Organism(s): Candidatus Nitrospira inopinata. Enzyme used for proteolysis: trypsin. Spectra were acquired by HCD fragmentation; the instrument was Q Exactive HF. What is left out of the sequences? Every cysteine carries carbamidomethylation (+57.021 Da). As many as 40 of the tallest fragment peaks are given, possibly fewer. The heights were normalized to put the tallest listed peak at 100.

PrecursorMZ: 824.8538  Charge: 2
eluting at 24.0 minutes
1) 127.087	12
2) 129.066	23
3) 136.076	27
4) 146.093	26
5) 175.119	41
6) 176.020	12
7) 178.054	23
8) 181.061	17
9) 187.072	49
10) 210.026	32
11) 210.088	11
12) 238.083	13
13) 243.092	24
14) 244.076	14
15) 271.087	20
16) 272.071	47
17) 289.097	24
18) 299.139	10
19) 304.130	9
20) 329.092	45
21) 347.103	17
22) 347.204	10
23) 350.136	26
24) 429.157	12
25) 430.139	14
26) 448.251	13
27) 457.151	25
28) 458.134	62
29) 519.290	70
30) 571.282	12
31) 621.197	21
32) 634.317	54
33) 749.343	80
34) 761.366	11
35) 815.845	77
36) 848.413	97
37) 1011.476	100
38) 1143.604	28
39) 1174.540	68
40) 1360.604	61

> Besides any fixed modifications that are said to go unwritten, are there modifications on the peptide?
No modification to report.

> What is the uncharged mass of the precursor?
1647.693 Da, obtained as 2 × (m/z − 1.00728).

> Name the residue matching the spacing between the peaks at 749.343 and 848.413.
A gap of 99.070 fits valine (V), residue mass 99.068.

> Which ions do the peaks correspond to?
175.12: y1 +R
347.20: y3 +TA
448.25: y4 +T
519.29: y5 +A
634.32: y6 +D
749.34: y7 +D
848.41: y8 +V
1011.48: y9 +Y
1174.54: y10 +Y
1360.60: y12 +GE
289.10: b2 +QC
271.09: b2-H2O
272.07: b2-NH3
329.09: b3-NH3
457.15: b4-H2O
458.13: b4-NH3
621.20: b5-NH3
815.85: parent-H2O 2+
187.07: int(GE)
347.10: int(CGE)
350.14: int(GEY)
136.08: imm. Y

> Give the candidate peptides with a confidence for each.
QCGEYYVDDATTAR, 99%

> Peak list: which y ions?
y1, y3, y4, y5, y6, y7, y8, y9, y10 and y12.

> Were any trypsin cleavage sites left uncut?
Count: 0.